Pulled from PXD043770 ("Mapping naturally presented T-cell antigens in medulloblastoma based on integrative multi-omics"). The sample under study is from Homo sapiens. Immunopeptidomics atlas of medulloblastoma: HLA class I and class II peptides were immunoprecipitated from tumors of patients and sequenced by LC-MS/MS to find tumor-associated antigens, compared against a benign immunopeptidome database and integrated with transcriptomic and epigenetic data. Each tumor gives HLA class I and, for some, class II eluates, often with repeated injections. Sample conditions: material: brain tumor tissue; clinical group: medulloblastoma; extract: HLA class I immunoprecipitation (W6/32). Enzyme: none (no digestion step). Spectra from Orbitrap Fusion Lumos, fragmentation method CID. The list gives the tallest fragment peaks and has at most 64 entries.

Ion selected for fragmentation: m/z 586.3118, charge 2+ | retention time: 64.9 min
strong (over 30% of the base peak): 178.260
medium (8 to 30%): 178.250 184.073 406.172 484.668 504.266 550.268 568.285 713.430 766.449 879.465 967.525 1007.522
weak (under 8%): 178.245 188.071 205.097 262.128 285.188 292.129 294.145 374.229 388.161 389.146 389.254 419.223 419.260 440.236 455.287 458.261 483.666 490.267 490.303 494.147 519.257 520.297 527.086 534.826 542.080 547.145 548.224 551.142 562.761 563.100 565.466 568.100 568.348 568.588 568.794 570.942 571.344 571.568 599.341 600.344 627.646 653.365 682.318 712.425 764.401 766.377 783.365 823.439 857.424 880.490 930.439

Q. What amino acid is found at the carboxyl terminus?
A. Tryptophan, symbol W.

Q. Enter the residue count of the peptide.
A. The peptide has 9 residues.

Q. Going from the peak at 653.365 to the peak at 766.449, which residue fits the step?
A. The step is 113.084; leucine or isoleucine (L/I) has residue mass 113.084 and matches it.

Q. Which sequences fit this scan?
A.
  KIFTYINSW (confidence 0.99)

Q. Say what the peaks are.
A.
205.097,y1
292.129,y2
388.161,y3-H2O
389.146,y3-NH3
389.254,b3
406.172,y3
490.303,b4
519.257,y4
653.365,b5
682.318,y5
766.449,b6
783.365,y6
880.490,b7
930.439,y7
967.525,b8
Looks chimeric with: KEIDILPTQL/2 at m/z 585.34, with y4 458.261, y5 571.344, b5 599.341, b6 712.425